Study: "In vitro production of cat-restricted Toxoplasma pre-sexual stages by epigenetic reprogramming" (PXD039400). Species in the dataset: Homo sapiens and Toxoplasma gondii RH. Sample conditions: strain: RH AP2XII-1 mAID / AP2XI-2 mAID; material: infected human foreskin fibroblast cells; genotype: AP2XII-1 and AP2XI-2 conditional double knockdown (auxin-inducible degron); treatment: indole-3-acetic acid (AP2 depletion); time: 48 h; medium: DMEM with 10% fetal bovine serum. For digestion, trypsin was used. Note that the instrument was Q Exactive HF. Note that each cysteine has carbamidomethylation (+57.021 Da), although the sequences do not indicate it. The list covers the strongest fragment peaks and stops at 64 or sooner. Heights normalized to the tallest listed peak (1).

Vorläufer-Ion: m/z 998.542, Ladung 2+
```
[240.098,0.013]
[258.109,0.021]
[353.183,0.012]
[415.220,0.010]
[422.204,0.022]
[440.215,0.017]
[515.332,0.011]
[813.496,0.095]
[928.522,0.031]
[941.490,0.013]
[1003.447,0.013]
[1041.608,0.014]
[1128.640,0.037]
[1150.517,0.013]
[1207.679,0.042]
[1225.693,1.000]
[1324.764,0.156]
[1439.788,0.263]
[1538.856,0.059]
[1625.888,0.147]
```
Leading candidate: EQISVDVPSLDNAILNIR (firm, 99%)
Modifications: none
Matched intensity: 97%
Residues the ladder does not order: E1-Q2, N12-I14, L15-R18
Marked peaks:
* 240.098 = b2-H2O
* 258.109 = b2
* 353.183 = b3-H2O
* 415.220 = int ISVD
* 440.215 = b4-H2O
* 515.332 = y4
* 813.496 = y7
* 928.522 = y8
* 1041.608 = y9
* 1128.640 = y10
* 1207.679 = y11-H2O
* 1225.693 = y11
* 1324.764 = y12
* 1439.788 = y13
* 1538.856 = y14
* 1625.888 = y15